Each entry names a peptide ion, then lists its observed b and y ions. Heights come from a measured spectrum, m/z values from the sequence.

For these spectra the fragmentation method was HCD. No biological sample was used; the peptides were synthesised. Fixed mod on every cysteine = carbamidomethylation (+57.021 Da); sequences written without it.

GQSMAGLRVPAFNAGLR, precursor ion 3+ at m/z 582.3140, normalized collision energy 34
175.119	14	y1
186.087	22	b2
273.119	8	b3
345.224	3	y3
416.262	3	y4
423.235	5	y8++
530.305	7	y5
550.820	9	y10++
607.362	5	y11++
635.873	34	y12++
671.391	54	y13++
677.373	7	y6
736.911	28	y14++
748.410	6	y7
780.427	100	y15++
801.404	2	b8
845.463	23	y8
900.472	2	b9
944.531	5	y9

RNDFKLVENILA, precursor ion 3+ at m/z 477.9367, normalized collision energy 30
203.139	48	y2
386.178	27	b3
387.716	10	b6++
430.266	5	y4
437.251	17	b7++
501.772	25	b8++
533.247	37	b4
558.793	100	b9++
615.336	90	b10++
658.377	3	y6
661.342	20	b5
671.878	3	b11++
774.426	18	b6
873.494	15	b7
1002.537	10	b8
1116.580	5	b9

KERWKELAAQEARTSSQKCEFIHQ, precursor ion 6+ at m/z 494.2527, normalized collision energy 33
147.076	100	y1
258.145	2	b2
284.135	100	y2
324.187	2	b7+++
347.866	7	b8+++
364.714	11	b5++
371.545	9	b9+++
397.219	24	y3
414.246	7	b3
417.184	13	y6++
429.235	22	b6++
457.246	7	b11+++
481.232	15	y7++
485.777	41	b7++
507.581	4	y12+++
521.296	89	b8++
531.260	28	y13+++
544.288	17	y4
556.814	54	b9++
574.274	52	y14+++
588.777	4	y9++
600.325	11	b4
616.960	20	y15+++
620.844	4	b10++
632.293	9	y10++
640.639	11	y16+++
664.318	4	y17+++
667.348	2	b17+++
673.330	20	y5
728.420	4	b5
760.867	4	y12++
796.386	4	y13++
833.361	24	y6
857.463	4	b6
961.456	7	y7

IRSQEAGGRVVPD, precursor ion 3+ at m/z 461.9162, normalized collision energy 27
231.098	50	y2
270.192	1	b2
307.666	4	b5++
343.185	2	b6++
478.257	5	b9++
485.283	6	b4
527.791	15	b10++
577.325	100	b11++
614.326	10	b5
635.829	1	y12++
642.357	2	y6
699.378	16	y7
770.416	5	y8

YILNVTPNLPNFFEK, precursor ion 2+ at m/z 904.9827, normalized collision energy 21
147.113	5	y1
276.155	7	y2
277.155	37	b2
390.239	16	b3
423.224	10	y3
504.282	21	b4
553.287	3	y9++
570.292	2	y4
603.350	57	b5
603.811	3	y10++
684.335	1	y5
704.398	39	b6
710.367	5	y12++
766.909	30	y13++
781.388	33	y6
894.472	4	y7
915.493	1	b8
1008.515	2	y8
1028.578	10	b9
1105.568	100	y9
1206.615	81	y10
1305.684	13	y11
1386.742	2	b12
1419.727	13	y12
1532.811	6	y13
1533.810	7	b13

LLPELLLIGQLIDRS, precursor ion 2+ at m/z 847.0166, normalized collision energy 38
227.175	29	b2
262.151	55	y2
324.228	8	b3
377.178	10	y3
453.271	62	b4
490.262	9	y4
566.355	35	b5
603.346	10	y5
679.439	16	b6
731.405	10	y6
788.426	100	y7
792.523	3	b7
901.510	83	y8
1014.594	71	y9
1127.678	45	y10
1240.762	28	y11
1369.805	9	y12
1466.858	24	y13

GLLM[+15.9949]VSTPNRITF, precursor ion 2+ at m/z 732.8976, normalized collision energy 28
166.086	7	y1
171.113	10	b2
267.134	35	y2
284.197	40	b3
374.211	2	y6++
380.218	2	y3
431.232	52	b4
530.301	37	b5
536.319	4	y4
543.292	15	b10++
591.303	12	y10++
599.834	9	b11++
617.333	10	b6
647.845	15	y11++
650.362	18	y5
718.380	7	b7
747.415	81	y6
848.462	35	y7
935.495	100	y8
1034.563	48	y9
1085.577	4	b10
1181.598	19	y10
1198.661	12	b11
1294.682	2	y11

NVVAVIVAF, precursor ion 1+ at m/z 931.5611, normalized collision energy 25
214.119	9	b2
313.187	21	b3
384.224	59	b4
483.293	100	b5
596.377	87	b6
695.445	34	b7
766.482	22	b8